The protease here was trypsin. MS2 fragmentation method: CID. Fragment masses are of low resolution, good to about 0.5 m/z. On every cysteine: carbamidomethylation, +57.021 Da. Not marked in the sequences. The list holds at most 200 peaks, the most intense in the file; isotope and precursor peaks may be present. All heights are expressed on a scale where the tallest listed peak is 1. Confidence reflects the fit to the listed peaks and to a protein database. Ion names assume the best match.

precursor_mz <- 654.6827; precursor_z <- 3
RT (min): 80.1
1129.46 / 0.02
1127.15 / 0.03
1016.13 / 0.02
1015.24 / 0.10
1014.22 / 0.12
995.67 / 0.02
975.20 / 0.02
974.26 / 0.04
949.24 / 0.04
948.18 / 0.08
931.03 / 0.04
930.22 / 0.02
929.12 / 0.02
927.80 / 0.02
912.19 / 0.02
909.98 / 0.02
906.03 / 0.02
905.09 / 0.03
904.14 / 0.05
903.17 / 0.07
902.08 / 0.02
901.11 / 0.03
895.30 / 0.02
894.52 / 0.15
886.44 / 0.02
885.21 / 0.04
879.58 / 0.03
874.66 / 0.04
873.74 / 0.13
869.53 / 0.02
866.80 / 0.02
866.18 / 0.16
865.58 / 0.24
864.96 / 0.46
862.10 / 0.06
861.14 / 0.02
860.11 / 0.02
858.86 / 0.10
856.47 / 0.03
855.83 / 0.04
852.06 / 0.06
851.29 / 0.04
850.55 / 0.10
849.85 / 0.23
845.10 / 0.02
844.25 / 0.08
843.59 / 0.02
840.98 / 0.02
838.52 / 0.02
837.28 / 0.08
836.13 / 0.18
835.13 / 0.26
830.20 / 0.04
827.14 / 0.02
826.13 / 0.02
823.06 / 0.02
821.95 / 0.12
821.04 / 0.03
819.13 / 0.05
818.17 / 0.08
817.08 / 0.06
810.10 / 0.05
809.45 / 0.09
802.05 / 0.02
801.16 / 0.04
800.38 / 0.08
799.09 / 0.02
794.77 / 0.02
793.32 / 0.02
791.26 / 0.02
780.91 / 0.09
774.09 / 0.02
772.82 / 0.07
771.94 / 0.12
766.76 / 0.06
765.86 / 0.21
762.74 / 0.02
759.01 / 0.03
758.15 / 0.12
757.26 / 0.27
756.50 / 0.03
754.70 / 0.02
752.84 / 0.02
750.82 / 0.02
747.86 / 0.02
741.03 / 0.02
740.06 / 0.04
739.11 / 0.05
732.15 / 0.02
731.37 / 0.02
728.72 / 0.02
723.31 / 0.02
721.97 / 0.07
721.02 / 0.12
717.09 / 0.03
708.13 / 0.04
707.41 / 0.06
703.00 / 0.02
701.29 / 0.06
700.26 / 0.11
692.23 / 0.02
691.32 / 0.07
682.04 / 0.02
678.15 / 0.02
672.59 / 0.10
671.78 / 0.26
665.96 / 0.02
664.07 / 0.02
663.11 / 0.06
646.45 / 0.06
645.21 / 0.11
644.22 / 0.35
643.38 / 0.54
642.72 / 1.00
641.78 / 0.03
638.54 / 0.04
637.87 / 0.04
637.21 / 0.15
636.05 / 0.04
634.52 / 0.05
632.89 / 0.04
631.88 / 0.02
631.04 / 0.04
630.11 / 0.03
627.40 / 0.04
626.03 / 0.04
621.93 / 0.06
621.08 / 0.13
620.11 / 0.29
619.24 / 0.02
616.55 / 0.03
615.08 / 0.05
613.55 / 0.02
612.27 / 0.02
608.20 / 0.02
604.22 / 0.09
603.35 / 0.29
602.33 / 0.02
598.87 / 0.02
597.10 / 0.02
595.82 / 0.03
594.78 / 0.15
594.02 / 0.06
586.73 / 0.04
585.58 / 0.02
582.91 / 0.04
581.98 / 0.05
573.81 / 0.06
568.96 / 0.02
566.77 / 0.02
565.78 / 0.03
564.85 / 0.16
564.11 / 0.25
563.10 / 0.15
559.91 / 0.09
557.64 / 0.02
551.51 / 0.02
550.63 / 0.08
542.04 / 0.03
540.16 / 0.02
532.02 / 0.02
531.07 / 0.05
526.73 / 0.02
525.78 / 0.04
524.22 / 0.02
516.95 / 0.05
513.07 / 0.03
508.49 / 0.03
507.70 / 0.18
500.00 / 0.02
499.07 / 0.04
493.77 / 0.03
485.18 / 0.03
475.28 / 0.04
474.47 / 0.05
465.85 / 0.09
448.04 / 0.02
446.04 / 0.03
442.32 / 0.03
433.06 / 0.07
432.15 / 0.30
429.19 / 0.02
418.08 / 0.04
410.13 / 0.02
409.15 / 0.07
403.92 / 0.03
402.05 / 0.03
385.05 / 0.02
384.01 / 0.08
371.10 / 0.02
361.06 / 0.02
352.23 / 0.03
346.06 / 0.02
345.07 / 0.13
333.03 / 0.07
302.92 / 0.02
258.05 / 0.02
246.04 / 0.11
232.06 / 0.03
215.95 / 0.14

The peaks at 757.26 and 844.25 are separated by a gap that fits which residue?
For a gap of 86.99, the match is serine (S), with residue mass 87.03.

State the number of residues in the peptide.
19 residues in total.

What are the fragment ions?
y2+ +AR: 246.04
y3+ +V: 345.07
y4+ +S: 432.15
y5+ +M: 563.10
y6+ +G: 620.11
y8+ +NT: 835.13
y11++ +GLL: 559.91
y12++ +S: 603.35
y15++ +EII: 780.91
y17++ +SV: 873.74
b2+ +SQ: 215.95
b4+ +SV: 402.05
b5+ +E: 531.07
b7+ +II: 757.26
b8+ +S: 844.25
b10++ +GL: 507.70
b11++ +L: 564.11
b13++ +NT: 671.78
b14++ +G: 700.26
b15++ +M: 765.86
b16++ +S: 809.45
b17++ +V: 858.86
b18++ +A: 894.52
y15-H2O++: 771.94
y17-H2O++: 864.96
b4-H2O+: 384.01
b17-H2O++: 849.85
b4-H2O+ M+1: 385.05
y4+ M+1: 433.06
b5+ M+1: 532.02
y6+ M+1: 621.08
b7+ M+1: 758.15
b8+ M+1: 845.10

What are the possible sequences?
1) SQSVEIISGLLNTGMSVAR (near certain)

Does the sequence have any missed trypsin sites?
None present.

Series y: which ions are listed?
y2, y3, y4, y5, y6, y8, y11, y12, y15 and y17.

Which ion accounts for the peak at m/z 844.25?
The ion b8+ gives the peak at m/z 844.25; it corresponds to the first 8 residues (SQSVEIIS), charge 1+.